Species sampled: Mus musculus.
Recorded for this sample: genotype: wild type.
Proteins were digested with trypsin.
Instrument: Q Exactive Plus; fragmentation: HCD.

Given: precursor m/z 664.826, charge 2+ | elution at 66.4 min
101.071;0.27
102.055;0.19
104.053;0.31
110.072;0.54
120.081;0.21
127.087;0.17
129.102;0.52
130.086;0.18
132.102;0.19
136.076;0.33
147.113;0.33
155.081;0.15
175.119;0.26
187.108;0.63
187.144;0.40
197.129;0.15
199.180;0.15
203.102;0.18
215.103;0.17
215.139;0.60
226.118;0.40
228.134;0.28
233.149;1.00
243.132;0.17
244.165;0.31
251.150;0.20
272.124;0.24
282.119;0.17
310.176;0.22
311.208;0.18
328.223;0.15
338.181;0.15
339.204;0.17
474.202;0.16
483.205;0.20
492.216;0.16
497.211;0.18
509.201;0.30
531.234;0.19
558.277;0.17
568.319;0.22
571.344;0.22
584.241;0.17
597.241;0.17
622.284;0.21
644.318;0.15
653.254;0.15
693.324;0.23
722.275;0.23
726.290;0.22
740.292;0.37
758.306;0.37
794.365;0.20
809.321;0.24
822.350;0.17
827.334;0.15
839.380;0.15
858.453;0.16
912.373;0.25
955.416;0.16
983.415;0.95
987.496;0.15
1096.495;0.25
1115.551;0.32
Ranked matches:
  GSHSQSSSPGALTL [confident, 99%]
Formula: C54H89N17O22; Monoisotopic mass: 1327.6368 Da; Cleavages seen: 8 of 13; Termini: one end was not made by the enzyme
Peak annotations:
101.071	immonium Q
110.072	immonium H
132.102	y1+
215.139	y2-H2O+
226.118	int(PGA)
233.149	y2+
272.124	int(SSP)
282.119	b3+
328.223	y3-H2O+
339.204	int(PGAL)
483.205	b11-H2O++
492.216	b11++
497.211	b5+
571.344	y6+
584.241	b6+
740.292	b8-H2O+
758.306	b8+
912.373	b10+
955.416	a11+
983.415	b11+
1096.495	b12+